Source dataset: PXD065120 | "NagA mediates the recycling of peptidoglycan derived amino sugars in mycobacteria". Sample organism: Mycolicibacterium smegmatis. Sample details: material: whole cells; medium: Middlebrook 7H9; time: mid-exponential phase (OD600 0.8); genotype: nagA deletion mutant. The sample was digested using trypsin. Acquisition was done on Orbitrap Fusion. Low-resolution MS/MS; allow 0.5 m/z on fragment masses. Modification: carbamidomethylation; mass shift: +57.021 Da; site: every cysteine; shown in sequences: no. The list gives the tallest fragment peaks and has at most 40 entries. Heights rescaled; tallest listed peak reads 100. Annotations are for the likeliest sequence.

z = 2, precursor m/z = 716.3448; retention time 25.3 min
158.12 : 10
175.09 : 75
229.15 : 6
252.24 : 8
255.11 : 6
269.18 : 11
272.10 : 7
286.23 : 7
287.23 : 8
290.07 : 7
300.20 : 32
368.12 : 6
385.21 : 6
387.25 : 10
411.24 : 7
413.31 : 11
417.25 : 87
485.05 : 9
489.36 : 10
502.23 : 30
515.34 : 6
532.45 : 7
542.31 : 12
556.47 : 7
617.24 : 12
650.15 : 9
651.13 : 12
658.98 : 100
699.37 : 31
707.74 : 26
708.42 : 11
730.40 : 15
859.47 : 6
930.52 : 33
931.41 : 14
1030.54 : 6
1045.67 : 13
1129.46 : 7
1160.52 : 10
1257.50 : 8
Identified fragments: 175.09 -> y(1); 489.36 -> y(4); 617.24 -> y(5); 730.40 -> y(6); 859.47 -> y(7); 930.52 -> y(8); 1045.67 -> y(9); 1160.52 -> y(10); 658.98 -> y(11)^2; 272.10 -> b(2); 387.25 -> b(3); 502.23 -> b(4); 1030.54 -> b(9); 1129.46 -> b(10); 1257.50 -> b(11); 158.12 -> y(1)-NH3; 286.23 -> y(2)-NH3; 385.21 -> y(3)-NH3; 255.11 -> b(2)-NH3; 485.05 -> b(4)-NH3; 931.41 -> y(8) iso1
Proposed sequence: DRDDAELQSVQR (confidence 0.99)
PTMs: none
Theoretical neutral mass: 1430.6750 Da
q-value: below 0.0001
Species: Mycolicibacterium smegmatis
Precursor neutral mass: 1430.675 Da